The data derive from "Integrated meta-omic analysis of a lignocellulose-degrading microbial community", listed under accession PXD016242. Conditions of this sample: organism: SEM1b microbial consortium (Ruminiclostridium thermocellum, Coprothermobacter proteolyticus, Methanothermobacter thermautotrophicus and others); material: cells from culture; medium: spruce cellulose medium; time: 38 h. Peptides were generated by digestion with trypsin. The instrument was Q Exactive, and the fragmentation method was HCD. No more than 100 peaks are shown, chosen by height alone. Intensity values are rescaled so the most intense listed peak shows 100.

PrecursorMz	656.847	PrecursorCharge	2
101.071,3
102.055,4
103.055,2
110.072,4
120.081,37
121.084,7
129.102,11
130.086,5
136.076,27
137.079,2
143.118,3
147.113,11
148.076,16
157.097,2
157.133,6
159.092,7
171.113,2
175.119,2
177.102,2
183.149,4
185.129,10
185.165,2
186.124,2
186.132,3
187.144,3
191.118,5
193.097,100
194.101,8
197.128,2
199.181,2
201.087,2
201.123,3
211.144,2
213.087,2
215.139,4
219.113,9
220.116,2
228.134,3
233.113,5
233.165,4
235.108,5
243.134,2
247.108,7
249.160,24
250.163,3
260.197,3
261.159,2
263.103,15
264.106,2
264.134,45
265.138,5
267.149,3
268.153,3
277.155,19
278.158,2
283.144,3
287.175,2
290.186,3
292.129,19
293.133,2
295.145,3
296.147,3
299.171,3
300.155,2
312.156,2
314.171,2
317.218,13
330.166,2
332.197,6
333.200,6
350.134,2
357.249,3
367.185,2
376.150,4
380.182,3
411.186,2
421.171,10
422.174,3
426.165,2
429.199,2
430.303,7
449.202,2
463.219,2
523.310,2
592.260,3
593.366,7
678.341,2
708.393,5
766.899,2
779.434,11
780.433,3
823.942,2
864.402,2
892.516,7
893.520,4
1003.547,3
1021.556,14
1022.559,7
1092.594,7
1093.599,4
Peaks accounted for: 147.113 y1, 260.197 y2, 317.218 y3, 430.303 y4, 593.366 y5, 708.393 y6, 779.434 y7, 892.516 y8, 1021.556 y9, 1092.594 y10, 292.129 b2, 421.171 b3, 129.102 y1-H2O, 130.086 y1-NH3, 1003.547 y9-H2O, 193.097 a1, 264.134 a2, 143.118 internal IG-CO, 157.133 internal IA-CO, 171.113 internal IG, 185.129 internal IA, 201.087 internal AE, 215.139 internal EI-CO, 243.134 internal EI, 249.160 internal YI-CO, 277.155 internal YI, 300.155 internal IAD, 314.171 internal AEI, 350.134 internal ADY, 429.199 internal EIAD, 449.202 internal DYIG, 463.219 internal IADY, 102.055 imm(E), 136.076 imm(Y), 137.079 imm(Y) iso1, 186.132 internal IA iso1, 194.101 a1 iso1, 250.163 internal YI-CO iso1, 265.138 a2 iso1, 278.158 internal YI iso1, 293.133 b2 iso1, 422.174 b3 iso1, 780.433 y7 iso1, 893.520 y8 iso1, 1022.559 y9 iso1, 1093.599 y10 iso1
Candidate sequences:
- [+57.0215]-YAEIADYIGLK: 85%
PTMs: carbamidomethylation on the N-terminus
Elemental formula: C61H93N13O19
Calculated mass: 1311.6711 Da
Intensity explained: 66%
Bonds covered: 10 of 10
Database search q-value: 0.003
Protein match: Aldehyde-alcohol dehydrogenase (Cthe_0423, A3DCI2)
Residues: 782-792
Species: Acetivibrio thermocellus
Observed mass: 1311.679 Da